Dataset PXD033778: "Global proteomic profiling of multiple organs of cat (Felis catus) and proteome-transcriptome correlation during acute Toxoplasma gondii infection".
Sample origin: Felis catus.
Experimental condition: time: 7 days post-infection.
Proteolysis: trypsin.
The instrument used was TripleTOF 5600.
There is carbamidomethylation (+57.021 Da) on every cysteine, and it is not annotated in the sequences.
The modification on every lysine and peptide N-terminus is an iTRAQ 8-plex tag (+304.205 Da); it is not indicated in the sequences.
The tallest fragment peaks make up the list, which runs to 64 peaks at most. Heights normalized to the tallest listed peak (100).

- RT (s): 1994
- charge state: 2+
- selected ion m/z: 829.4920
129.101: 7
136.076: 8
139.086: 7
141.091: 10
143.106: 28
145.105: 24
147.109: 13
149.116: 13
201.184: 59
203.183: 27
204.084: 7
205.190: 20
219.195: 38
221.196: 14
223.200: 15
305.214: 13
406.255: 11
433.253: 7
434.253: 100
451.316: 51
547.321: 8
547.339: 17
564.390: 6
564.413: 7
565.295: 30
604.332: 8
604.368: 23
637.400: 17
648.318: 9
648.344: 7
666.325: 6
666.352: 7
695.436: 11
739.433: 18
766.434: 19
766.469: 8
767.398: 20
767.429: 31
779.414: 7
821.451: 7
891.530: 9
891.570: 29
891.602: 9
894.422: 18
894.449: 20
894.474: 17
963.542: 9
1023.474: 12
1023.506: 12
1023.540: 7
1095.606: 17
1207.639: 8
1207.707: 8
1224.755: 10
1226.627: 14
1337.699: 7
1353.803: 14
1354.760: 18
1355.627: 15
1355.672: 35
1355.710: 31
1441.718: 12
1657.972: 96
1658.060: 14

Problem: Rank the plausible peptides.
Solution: EIGYPVMIK, 0.99

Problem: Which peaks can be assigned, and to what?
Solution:
- Imm-Y, 136.08
- intact tag, 305.21
- a1, 406.26
- b1, 434.25
- y1, 451.32
- b2, 547.34
- y2, 564.41
- b3, 604.37
- y3, 695.44
- a4, 739.43
- b4, 767.43
- y5, 891.57
- b6, 963.54
- y8-NH3, 1207.71
- y8, 1224.76

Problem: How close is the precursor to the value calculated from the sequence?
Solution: The error is -2.4 ppm, given a calculated m/z of 829.4940.

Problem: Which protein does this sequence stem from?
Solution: Propionyl-CoA carboxylase alpha chain, mitochondrial (PCCA, A0ABI7WMW2), residues 240 to 248.

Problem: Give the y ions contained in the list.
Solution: y1, y2, y3, y5 and y8.